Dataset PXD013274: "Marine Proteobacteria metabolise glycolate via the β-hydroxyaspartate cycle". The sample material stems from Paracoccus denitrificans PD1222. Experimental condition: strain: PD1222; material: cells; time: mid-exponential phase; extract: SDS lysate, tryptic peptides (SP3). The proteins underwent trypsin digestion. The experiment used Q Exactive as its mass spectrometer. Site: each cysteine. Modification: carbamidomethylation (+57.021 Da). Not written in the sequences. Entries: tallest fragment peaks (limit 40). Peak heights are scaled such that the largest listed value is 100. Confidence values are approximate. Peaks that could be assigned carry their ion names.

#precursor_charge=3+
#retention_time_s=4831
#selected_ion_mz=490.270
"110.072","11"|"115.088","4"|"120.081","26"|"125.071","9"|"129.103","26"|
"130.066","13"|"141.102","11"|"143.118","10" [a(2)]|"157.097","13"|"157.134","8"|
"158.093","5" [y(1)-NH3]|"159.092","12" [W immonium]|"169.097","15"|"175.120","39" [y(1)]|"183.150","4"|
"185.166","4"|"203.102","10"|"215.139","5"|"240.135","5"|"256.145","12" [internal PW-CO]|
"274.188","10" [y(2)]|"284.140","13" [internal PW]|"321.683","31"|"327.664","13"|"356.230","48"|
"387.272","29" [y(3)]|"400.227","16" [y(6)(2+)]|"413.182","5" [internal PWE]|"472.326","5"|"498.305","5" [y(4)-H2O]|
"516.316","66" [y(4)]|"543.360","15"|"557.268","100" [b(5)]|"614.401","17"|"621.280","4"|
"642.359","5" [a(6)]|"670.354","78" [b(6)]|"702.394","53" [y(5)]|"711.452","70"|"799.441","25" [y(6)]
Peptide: AVRDDLPWELVR - very strong, 99%
Modifications: none; Formula: C66H105N19O19; Calculated mass: 1467.7834 Da; Explained intensity: 57%; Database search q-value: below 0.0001; Organism: Paracoccus denitrificans; Stretches of unproven order: A1-D5